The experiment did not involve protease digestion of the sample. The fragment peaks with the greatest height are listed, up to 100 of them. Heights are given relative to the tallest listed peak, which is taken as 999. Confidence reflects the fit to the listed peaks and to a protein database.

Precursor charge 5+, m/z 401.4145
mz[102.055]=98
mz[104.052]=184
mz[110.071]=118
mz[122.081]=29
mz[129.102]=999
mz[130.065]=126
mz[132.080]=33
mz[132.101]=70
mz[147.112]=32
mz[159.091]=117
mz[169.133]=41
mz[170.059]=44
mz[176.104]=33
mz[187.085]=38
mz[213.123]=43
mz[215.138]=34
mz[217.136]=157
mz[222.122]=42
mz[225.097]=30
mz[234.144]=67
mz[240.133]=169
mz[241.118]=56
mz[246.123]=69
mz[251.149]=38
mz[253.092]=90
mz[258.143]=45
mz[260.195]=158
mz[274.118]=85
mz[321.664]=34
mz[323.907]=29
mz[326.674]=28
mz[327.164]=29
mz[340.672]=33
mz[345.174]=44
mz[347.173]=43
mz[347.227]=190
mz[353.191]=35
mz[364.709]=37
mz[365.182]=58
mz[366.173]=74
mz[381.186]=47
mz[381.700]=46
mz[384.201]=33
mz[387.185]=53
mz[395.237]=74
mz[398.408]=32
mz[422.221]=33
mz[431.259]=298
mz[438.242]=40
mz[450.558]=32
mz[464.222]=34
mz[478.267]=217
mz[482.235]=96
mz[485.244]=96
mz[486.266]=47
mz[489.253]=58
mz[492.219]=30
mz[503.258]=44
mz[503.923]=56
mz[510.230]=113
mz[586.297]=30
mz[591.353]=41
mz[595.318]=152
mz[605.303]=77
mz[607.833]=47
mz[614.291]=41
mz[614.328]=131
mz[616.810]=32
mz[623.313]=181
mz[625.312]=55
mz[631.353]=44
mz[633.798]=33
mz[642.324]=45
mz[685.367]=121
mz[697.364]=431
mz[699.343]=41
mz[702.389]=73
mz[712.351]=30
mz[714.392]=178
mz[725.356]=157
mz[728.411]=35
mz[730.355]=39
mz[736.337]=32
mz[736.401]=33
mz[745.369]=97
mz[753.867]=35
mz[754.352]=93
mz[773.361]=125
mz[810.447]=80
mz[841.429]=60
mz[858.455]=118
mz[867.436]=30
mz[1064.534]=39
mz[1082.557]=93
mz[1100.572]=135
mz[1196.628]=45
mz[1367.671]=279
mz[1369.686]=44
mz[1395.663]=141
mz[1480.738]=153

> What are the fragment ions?
132.101  y1 +I
260.195  y2 +K
347.227  y3 +S
478.267  y4 +M
591.353  y5 +L
728.411  y6 +H
364.709  y6²⁺
422.221  y7²⁺ +D
486.266  y8²⁺ +K
1100.572  y9 +E
258.143  b2 +KE
1082.557  y9-H2O
1196.628  y10-NH3
240.133  b2-H2O
241.118  b2-NH3
642.324  b5-NH3
321.664  b5-NH3²⁺
773.361  b6-NH3
387.185  b6-NH3²⁺
1395.663  b11-NH3
327.164  int EKS-H2O
345.174  int EKS
347.173  int MSK
366.173  int DHL
381.186  int KDH
510.230  int EKDH
102.055  immonium E
104.052  immonium M
110.071  immonium H
159.091  immonium W

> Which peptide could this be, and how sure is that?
{"KEKSWMLEKDHLMSKI": "95%"}

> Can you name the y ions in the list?
y1, y2, y3, y4, y5, y6, y7, y8 and y9.